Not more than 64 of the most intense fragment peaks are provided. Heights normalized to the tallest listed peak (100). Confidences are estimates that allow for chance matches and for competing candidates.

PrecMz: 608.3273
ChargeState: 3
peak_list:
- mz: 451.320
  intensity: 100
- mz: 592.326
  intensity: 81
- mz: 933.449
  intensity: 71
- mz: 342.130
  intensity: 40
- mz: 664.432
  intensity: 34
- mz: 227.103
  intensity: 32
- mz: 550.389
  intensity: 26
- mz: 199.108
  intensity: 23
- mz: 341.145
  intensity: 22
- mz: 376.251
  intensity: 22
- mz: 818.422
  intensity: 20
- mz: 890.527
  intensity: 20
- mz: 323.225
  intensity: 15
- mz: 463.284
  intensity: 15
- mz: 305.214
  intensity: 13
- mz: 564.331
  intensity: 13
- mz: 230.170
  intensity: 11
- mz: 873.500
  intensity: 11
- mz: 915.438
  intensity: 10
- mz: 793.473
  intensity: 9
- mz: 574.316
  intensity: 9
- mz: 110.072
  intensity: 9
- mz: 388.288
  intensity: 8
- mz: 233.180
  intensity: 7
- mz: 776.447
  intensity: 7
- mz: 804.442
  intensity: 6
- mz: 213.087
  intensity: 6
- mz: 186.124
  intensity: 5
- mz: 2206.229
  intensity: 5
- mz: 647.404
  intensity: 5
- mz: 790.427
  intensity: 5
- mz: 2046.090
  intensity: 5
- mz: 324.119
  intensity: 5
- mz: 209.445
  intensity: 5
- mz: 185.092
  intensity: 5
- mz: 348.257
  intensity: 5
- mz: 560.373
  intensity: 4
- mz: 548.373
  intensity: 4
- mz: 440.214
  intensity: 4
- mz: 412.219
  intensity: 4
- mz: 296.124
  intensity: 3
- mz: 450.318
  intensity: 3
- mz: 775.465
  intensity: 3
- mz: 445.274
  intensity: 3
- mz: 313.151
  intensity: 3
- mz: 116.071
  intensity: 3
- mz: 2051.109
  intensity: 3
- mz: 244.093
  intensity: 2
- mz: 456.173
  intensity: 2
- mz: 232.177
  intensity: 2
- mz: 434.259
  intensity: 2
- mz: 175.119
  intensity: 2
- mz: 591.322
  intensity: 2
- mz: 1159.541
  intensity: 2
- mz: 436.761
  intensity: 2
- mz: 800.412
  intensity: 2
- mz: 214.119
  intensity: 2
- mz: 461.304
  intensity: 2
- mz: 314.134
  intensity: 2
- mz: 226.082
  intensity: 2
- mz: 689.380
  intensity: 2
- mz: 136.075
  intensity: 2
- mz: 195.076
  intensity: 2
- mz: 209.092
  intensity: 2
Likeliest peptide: (+304.21)-ASEPEDPENVK(+304.21) (confidence 0.99)
PTMs: a TMTpro tag on the N-terminus and a TMTpro tag on K11
Theoretical neutral mass: 1821.9606 Da
Precursor error: -0.3 ppm
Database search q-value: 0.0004
Protein match: Eukaryotic translation initiation factor 4 gamma 1 isoform X1 (EIF4G1, A0A9F5MUZ6)
Species: Python bivittatus
Neutral mass: 1821.960 Da
Fragment annotation:
185.092  internal-DP-CO
186.124  internal-NV-CO
199.108  internal-EP-CO
209.092  internal-EP-H2O
213.087  internal-DP
214.119  internal-NV
226.082  internal-EN-H2O
227.103  internal-EP
244.093  internal-EN
296.124  internal-SEP-H2O
305.214  whole tag
314.134  internal-SEP
324.119  internal-PED-H2O
341.145  internal-PEN
342.130  internal-PED
348.257  a_1
376.251  b_1
436.761  y_5-H2O++
440.214  internal-PENV
445.274  b_2-H2O
451.320  y_1
456.173  internal-DPEN
463.284  b_2
550.389  y_2
564.331  a_3
574.316  b_3-H2O
592.326  b_3
647.404  y_3-NH3
664.432  y_3
689.380  b_4
775.465  y_4-H2O
776.447  y_4-NH3
790.427  a_5
793.473  y_4
800.412  b_5-H2O
818.422  b_5
873.500  y_5-NH3
890.527  y_5
915.438  b_6-H2O
933.449  b_6
1159.541  b_8

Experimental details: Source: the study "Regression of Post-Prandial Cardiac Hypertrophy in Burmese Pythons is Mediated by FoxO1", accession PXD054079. Source organism: Python bivittatus. Experimental condition: material: heart ventricle tissue; mixed: pooled feeding timepoints (TMT multiplex). The peptides come from proteins digested with trypsin. The experiment used Q Exactive HF-X as its mass spectrometer. Peaks come from MaxQuant's processed lists, in which most multiply charged fragments are given as 1+.